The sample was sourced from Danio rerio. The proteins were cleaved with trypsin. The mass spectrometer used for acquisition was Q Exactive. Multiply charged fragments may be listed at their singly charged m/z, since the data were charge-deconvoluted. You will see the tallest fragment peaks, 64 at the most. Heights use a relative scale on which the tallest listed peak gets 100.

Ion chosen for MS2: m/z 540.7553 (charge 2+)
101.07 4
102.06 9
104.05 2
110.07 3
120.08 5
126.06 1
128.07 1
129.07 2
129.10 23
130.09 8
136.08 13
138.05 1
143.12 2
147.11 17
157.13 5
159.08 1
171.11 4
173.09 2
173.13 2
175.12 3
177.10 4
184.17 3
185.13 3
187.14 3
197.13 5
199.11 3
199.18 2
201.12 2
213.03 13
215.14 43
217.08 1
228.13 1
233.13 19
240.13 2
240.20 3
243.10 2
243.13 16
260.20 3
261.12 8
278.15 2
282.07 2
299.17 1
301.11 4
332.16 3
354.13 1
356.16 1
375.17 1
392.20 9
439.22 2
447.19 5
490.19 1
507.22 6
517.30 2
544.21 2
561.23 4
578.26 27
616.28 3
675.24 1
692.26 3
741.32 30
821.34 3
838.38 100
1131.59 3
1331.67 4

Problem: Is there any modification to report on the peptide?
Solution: Nope.

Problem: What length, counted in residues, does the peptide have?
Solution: Residues: 9.

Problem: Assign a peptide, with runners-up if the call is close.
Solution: LEPYADNMK [very high]

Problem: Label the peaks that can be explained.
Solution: 838.38 = y7, 215.14 = a2, 741.32 = y6, 578.26 = y5, 129.10 = y1-H2O, 147.11 = y1, 243.13 = b2, 136.08 = imm(Y), 102.06 = imm(E), 392.20 = y3, 261.12 = y2-NH3, 130.09 = y1-NH3, 507.22 = y4, 447.19 = internal PYAD, 301.11 = internal ADN, 561.23 = y5-NH3, 332.16 = internal PYA, 278.15 = y2, 104.05 = imm(M), 375.17 = y3-NH3, 490.19 = y4-NH3

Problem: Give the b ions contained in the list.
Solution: b2.

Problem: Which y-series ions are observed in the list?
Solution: y1, y2, y3, y4, y5, y6 and y7.

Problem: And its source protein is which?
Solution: Apolipoprotein A-IV b, tandem duplicate 2 isoform X1 (apoa4b.2, A0AC58HH79), residues 177 to 185; the same sequence is also encoded elsewhere (other genes: 2).

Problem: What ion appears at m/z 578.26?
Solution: The signal at m/z 578.26 corresponds to y5, namely the last 5 residues (ADNMK), charge 1+.